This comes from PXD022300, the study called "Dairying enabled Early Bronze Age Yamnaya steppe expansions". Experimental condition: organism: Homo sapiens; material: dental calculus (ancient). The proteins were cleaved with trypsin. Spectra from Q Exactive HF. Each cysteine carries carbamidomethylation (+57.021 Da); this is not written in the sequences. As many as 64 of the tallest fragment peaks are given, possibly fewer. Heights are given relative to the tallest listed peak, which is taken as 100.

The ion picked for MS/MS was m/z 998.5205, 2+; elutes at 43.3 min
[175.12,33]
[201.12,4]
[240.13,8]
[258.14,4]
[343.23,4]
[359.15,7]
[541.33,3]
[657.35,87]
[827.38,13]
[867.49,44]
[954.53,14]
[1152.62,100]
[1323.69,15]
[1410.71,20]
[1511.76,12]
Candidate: LSGLNTSGNPTSPLPNEGLK
Probability: 90%
Other candidates: none found
Modified residues: none; Formula: C85H142N24O31; Theoretical neutral mass: 1995.0273 Da; Precursor mass error: -0.4 ppm; Share of listed intensity explained: 87%; Bonds covered: 9 of 19; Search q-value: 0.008; Precursor neutral mass: 1995.026 Da; Order not shown by the fragments: L1-S2, L4-N5, G8-N9, P10-T11, P13-L14, P15-K20
What each peak is:
201.12  b2+
240.13  b3-H2O+
258.14  b3+
657.35  y6+
827.38  b9-NH3+
867.49  y8+
954.53  y9+
1152.62  y11+
1323.69  y13+
1410.71  y14+
1511.76  y15+